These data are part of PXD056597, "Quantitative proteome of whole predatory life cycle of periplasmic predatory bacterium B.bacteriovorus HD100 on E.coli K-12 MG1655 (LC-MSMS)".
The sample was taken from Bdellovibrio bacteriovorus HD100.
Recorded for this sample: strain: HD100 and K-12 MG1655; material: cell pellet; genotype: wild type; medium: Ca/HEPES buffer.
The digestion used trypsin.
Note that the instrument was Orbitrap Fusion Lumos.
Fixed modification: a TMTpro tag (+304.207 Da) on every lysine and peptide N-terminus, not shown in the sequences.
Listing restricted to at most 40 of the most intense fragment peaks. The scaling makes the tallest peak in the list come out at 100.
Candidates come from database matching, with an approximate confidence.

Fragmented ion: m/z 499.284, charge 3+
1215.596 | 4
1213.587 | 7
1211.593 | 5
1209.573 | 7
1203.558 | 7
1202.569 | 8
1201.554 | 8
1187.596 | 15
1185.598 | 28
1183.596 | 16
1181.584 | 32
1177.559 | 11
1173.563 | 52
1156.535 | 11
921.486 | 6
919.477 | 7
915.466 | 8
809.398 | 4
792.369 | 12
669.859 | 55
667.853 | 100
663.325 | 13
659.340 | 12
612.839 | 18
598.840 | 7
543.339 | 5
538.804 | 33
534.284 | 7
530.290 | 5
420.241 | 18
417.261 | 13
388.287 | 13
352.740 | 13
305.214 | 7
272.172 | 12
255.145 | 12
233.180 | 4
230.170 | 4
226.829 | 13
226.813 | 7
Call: DNEEKPR, probability 99%
Modifications: only the fixed ones
Share of listed intensity explained: 26%
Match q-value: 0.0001
Source protein: Carboxyl-terminal protease (ctpA, Q6MRC0)
Position in protein: 171-177
Assignments:
1215.596 | 4 (n/a)
1213.587 | 7 (n/a)
1211.593 | 5 (n/a)
1209.573 | 7 (n/a)
1203.558 | 7 (n/a)
1202.569 | 8 (n/a)
1201.554 | 8 (n/a)
1187.596 | 15 (n/a)
1185.598 | 28 (n/a)
1183.596 | 16 (n/a)
1181.584 | 32 (n/a)
1177.559 | 11 (n/a)
1173.563 | 52 (n/a)
1156.535 | 11 (n/a)
921.486 | 6 (n/a)
919.477 | 7 (n/a)
915.466 | 8 (n/a)
809.398 | 4 (n/a)
792.369 | 12 (b4)
669.859 | 55 (n/a)
667.853 | 100 (n/a)
663.325 | 13 (b3)
659.340 | 12 (n/a)
612.839 | 18 (b5++)
598.840 | 7 (n/a)
543.339 | 5 (n/a)
538.804 | 33 (y6++)
534.284 | 7 (b2)
530.290 | 5 (y6-NH3++)
420.241 | 18 (b1)
417.261 | 13 (y4++)
388.287 | 13 (n/a)
352.740 | 13 (y3++)
305.214 | 7 (whole tag)
272.172 | 12 (y2)
255.145 | 12 (y2-NH3)
233.180 | 4 (n/a)
230.170 | 4 (n/a)
226.829 | 13 (n/a)
226.813 | 7 (n/a)